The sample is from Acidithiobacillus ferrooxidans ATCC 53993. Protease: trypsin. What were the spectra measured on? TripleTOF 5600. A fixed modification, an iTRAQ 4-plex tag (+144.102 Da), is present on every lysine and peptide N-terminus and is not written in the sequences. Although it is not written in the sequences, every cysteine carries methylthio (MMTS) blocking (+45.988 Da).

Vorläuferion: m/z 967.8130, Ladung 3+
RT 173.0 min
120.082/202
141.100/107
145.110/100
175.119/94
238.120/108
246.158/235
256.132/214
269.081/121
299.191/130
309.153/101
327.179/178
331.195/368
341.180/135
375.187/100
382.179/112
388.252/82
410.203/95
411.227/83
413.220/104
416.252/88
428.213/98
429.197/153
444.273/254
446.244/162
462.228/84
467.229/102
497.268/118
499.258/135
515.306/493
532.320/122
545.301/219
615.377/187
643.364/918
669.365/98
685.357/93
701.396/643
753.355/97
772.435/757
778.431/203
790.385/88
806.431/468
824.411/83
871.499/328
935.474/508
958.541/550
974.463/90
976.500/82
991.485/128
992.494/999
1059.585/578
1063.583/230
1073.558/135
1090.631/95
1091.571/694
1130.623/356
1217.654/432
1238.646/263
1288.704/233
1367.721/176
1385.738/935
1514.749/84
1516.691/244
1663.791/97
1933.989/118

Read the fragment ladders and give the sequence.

Precursor m/z 967.8130, charge 3+, neutral mass 2900.417 Da.

The y series is read from the C-terminus and starts from water plus a proton (19.018):
y1 175.119: +156.101 = R
y2 246.158: +71.039 = A
y4 446.244: +200.086 = a gap consistent with A + E
y5 545.301: +99.057 = V
y? 701.396: +156.095 = a gap consistent with R, or G + V
y? 772.435: +71.039 = A
y? 871.499: +99.064 = V
y? 958.541: +87.042 = S
y? 1059.585: +101.044 = T
y? 1130.623: +71.038 = A
y? 1217.654: +87.031 = S
y? 1288.704: +71.050 = A
y? 1385.738: +97.034 = P
y? 1663.791: +278.053 = a gap consistent with C(+45.99) + E
MH+ exceeds the last y ion by 1237.63, corresponding to residues not identified by this step

The b ions, taken from the N-terminus, build up from a proton (1.007):
b1 331.195: +330.188 = W with the terminal +144.10
b2 444.273: +113.078 = L/I
b3 515.306: +71.033 = A
b4 643.364: +128.058 = Q
b5 806.431: +163.067 = Y
b6 935.474: +129.043 = E
b7 992.494: +57.020 = G
b8 1091.571: +99.077 = V
b9 1238.646: +147.075 = F
b11 1516.691: +278.045 = a gap consistent with C(+45.99) + E

Putting the steps together: WLAQYEGVF<278.045>PASATSVA<156.095>V<200.086>AR. This is not a full sequence. Read L as L or I.

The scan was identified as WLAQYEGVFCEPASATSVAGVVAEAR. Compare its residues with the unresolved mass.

Gap 278.045 -> C[Methylthio]E (278.039)
Gap 156.095 -> GV (156.090)
Gap 200.086 -> AE (200.080)
Total: 2900.396 Da calculated, 2900.417 Da from the precursor.

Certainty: 99%
Matched peaks:
  120.082 imm(F)
  145.110 cleaved tag
  175.119 y1
  238.120 internal-PAS-18
  246.158 y2
  256.132 internal-PAS
  331.195 b1
  428.213 internal-PASAT
  444.273 b2
  446.244 y4
  515.306 b3
  545.301 y5
  615.377 a4
  643.364 b4
  701.396 y7
  772.435 y8
  806.431 b5
  871.499 y9
  935.474 b6
  958.541 y10
  992.494 b7
  1059.585 y11
  1073.558 b8-18
  1091.571 b8
  1130.623 y12
  1217.654 y13
  1238.646 b9
  1288.704 y14
  1367.721 y15-18
  1385.738 y15
  1516.691 b11
  1663.791 y17